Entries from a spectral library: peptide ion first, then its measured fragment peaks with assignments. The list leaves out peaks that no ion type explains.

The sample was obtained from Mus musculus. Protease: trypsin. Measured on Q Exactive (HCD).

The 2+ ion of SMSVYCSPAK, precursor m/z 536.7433
129.102 : 797 <y1-H2O>
136.075 : 695 <Imm-Y>
147.111 : 422 <y1>
191.084 : 999 <a2>
201.123 : 255 <y2-NH3>
219.079 : 654 <b2>
288.099 : 517 <b3-H2O>
306.111 : 212 <b3>
315.202 : 725 <y3>
402.235 : 290 <y4>
505.242 : 348 <y5>
668.304 : 654 <y6>
854.403 : 938 <y8>
Posterior probability: 0.99

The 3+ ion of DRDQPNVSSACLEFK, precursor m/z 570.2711
120.081 : 999 <Imm-F>
129.102 : 991 <y1-H2O>
130.085 : 282 <y1-NH3>
147.112 : 440 <y1>
294.179 : 423 <y2>
515.216 : 874 <b4>
710.344 : 184 <y6>
726.312 : 389 <b6>
797.388 : 219 <y7>
884.418 : 275 <y8>
Posterior probability: 0.99

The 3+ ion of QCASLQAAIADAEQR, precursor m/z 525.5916
158.092 : 123 <y1-NH3>
175.119 : 611 <y1>
300.155 : 80 <int IAD>
303.110 : 94 <b3>
303.177 : 376 <y2>
372.132 : 117 <b4-H2O>
373.119 : 81 <b4-NH3>
390.146 : 85 <b4>
432.217 : 78 <y3>
485.216 : 142 <b5-H2O>
503.257 : 687 <y4>
613.272 : 96 <b6-H2O>
614.261 : 90 <b6-NH3>
618.283 : 590 <y5>
631.284 : 157 <b6>
684.310 : 85 <b7-H2O>
685.299 : 153 <b7-NH3>
689.319 : 999 <y6>
702.322 : 121 <b7>
756.340 : 96 <b8-NH3>
802.403 : 417 <y7>
873.445 : 113 <y8>
Posterior probability: 0.99